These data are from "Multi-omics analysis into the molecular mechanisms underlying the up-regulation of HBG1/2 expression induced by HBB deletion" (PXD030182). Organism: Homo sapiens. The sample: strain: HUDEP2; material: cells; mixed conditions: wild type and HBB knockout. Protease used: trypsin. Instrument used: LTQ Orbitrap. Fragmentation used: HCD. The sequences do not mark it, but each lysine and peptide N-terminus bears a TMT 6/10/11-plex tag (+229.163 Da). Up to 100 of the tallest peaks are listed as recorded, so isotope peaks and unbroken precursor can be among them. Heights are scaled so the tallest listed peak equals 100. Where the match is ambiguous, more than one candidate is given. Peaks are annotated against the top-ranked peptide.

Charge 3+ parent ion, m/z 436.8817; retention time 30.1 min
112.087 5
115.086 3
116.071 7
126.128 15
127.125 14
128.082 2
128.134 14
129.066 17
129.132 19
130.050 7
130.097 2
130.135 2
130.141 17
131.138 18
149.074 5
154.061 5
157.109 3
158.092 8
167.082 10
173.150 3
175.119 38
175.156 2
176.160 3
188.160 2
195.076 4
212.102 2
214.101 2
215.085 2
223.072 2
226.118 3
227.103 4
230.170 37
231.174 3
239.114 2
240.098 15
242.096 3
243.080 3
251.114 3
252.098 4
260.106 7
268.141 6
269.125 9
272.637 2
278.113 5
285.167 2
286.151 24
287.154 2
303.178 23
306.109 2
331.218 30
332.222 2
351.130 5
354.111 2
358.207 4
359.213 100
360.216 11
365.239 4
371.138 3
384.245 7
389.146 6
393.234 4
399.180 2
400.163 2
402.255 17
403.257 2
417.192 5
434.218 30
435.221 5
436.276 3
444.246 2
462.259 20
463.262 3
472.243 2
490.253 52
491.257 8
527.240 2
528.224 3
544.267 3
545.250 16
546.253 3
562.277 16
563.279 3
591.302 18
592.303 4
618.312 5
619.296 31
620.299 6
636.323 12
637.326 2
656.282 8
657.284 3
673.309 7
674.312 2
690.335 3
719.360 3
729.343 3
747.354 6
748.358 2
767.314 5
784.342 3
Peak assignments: y1 +R = 175.119, y2 +Q = 303.178, y3 +M = 434.218, y4 +Q = 562.277, y5 +Q = 690.335, b1 +E = 359.213, b2 +M = 490.253, b3 +E = 619.296, b4 +Q = 747.354, y1-18 = 157.109, y1-17 = 158.092, y2-18 = 285.167, y2-17 = 286.151, y3-17 = 417.192, y4-18 = 544.267, y4-17 = 545.250, y5-17 = 673.309, b2-18 = 472.243, b4-18 = 729.343, a1 = 331.218, a2 = 462.259, a3 = 591.302, a4 = 719.360, int. QM = 260.106, int. MEQ-18 = 371.138, int. MEQ = 389.146, immonium R-17 = 112.087, tag ion = 230.170, tag reporter = 126.128, tag reporter = 127.125, tag reporter = 128.134, tag reporter = 129.132, tag reporter = 130.135, tag reporter = 130.141, tag reporter = 131.138, tag ion isotope = 231.174, y2-17 isotope = 287.154, a1 isotope = 332.222, b1 isotope = 360.216, y3 isotope = 435.221, a2 isotope = 463.262, b2 isotope = 491.257, y4-17 isotope = 546.253, y4 isotope = 563.279, a3 isotope = 592.303, b3 isotope = 620.299, y5-17 isotope = 674.312, b4 isotope = 748.358
Candidate peptides: {"EMEQQMQR": "99%"}
Chemical formula: C49[13C]4H90N15[15N]O18S2
Monoisotopic mass: 1307.6165 Da
Error: +5.2 ppm
Share of listed intensity explained: 73%
Order taken from the database: none